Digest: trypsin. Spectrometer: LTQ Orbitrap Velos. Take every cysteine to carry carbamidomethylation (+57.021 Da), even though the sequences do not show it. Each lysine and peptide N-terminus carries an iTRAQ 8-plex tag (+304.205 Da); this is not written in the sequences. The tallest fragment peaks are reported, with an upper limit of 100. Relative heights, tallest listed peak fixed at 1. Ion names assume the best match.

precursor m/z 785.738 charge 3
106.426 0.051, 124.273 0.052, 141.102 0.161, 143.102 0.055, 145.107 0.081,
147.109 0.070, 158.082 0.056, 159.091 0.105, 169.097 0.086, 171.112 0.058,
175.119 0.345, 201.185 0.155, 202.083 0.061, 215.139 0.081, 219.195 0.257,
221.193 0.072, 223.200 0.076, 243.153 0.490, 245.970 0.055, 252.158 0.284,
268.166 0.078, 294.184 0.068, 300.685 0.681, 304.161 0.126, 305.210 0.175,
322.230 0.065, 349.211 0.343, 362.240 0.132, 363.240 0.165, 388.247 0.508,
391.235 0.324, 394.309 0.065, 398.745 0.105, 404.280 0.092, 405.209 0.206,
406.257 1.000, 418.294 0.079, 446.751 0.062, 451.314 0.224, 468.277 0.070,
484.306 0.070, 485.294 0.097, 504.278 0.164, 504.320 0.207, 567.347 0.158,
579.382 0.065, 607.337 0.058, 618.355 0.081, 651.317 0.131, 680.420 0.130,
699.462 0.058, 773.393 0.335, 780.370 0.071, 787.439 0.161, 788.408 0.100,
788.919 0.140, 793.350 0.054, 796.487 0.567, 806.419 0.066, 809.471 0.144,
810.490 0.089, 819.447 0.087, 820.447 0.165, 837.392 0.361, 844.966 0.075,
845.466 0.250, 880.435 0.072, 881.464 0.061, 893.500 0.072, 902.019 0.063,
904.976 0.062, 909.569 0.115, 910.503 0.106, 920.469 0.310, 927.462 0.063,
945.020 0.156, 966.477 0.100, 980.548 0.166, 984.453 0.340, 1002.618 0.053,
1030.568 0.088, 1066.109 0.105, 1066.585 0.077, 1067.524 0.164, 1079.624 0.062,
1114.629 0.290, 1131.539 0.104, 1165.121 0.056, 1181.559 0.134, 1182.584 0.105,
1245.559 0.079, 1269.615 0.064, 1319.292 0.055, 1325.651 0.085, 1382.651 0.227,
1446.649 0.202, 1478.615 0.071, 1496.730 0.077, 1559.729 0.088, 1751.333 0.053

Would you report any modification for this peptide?
Yes. Modification list: oxidation on M14.

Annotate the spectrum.
W immonium	159.091
y1	175.119
int. GGS	202.083
y2	304.161
tag ion	305.210
int. PPPV	391.235
y3	405.209
b1	406.257
y4	504.278
int. PPPVL	504.320
y5	651.317
y6-CH4SO	773.393
y13 2+	780.370
b5	796.487
y6	837.392
b6	909.569
y17-H2O 2+	966.477
y7	984.453
y8-CH4SO	1067.524
y8	1131.539
y12-CH4SO	1382.651
y12	1446.649
y13	1559.729

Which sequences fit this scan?
TPPPVLGGSNFFWM(+15.99)VTER, 0.99

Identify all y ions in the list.
y1, y2, y3, y4, y5, y6, y7, y8, y12 and y13.